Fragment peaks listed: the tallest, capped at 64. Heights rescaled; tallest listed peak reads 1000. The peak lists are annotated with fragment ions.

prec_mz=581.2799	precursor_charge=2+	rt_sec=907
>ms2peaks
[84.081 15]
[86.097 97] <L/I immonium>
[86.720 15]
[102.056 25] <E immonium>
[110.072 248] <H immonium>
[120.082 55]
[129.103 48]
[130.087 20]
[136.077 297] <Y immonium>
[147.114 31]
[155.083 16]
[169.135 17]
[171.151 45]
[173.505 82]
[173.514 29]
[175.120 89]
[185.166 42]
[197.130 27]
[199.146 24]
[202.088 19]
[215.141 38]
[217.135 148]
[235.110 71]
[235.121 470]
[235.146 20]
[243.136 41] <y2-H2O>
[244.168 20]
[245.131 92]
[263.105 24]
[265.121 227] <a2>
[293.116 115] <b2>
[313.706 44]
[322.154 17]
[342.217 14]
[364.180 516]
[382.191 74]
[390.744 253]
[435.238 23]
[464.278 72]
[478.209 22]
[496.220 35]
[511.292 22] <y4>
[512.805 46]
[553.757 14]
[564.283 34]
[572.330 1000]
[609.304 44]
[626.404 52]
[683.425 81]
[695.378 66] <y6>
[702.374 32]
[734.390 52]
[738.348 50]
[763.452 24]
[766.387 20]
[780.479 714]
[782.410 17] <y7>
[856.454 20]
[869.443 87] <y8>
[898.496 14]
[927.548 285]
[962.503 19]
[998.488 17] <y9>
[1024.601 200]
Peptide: YESSPSHIEL
Est. probability: 80%
Next best: something else - 20%

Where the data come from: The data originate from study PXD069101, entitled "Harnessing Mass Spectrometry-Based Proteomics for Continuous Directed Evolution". The origin of the sample is Saccharomyces cerevisiae. Recorded for this sample: method: nano C18 LC, Orbitrap Fusion DDA, label-free. The proteins were cleaved with trypsin. Fragment ions were generated by HCD.